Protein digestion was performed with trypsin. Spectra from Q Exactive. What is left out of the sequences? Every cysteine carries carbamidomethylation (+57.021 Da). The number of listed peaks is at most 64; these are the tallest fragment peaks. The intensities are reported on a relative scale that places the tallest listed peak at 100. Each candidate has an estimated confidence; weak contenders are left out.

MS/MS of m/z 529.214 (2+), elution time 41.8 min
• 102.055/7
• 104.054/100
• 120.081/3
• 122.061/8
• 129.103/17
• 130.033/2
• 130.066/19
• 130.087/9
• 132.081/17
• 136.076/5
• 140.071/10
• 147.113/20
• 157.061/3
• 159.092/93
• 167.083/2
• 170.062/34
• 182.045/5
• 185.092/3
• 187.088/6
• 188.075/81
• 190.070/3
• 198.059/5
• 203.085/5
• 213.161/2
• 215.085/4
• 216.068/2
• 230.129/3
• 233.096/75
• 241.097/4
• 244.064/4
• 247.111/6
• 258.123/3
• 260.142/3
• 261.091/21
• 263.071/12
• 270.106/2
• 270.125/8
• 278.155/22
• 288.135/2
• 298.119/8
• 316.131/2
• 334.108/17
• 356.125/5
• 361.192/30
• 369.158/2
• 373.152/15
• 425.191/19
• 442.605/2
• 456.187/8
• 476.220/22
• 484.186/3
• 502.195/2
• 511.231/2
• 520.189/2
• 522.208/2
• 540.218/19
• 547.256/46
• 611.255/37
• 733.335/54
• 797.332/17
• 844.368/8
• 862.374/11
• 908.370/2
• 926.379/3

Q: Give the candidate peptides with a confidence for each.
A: MEWADM[+15.9949]MK
Est. probability: 0.98
Alternative assignments: none

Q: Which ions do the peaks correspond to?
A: 102.055 = immonium E, 104.054 = immonium M, 129.103 = y_1-18, 130.087 = y_1-17, 147.113 = y_1, 159.092 = immonium W, 230.129 = internal WA-28, 233.096 = a_2, 258.123 = internal WA, 260.142 = y_2-18, 261.091 = b_2, 263.071 = internal DM[+15.9949], 278.155 = y_2, 288.135 = internal EW-28, 298.119 = internal EW-18, 316.131 = internal EW, 334.108 = internal ADM[+15.9949], 361.192 = y_3-64, 373.152 = internal WAD, 425.191 = y_3, 476.220 = y_4-64, 502.195 = internal EWAD, 520.189 = internal WADM[+15.9949], 522.208 = y_4-18, 540.218 = y_4, 547.256 = y_5-64, 611.255 = y_5, 733.335 = y_6-64, 797.332 = y_6, 862.374 = y_7-64, 908.370 = y_7-18, 926.379 = y_7

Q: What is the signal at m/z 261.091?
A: Ion b_2 is the peak at m/z 261.091: the first 2 residues (ME), charge 1+.

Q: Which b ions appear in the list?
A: b2.

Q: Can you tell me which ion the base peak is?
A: Ion immonium M is the peak at m/z 104.054: the immonium ion of methionine.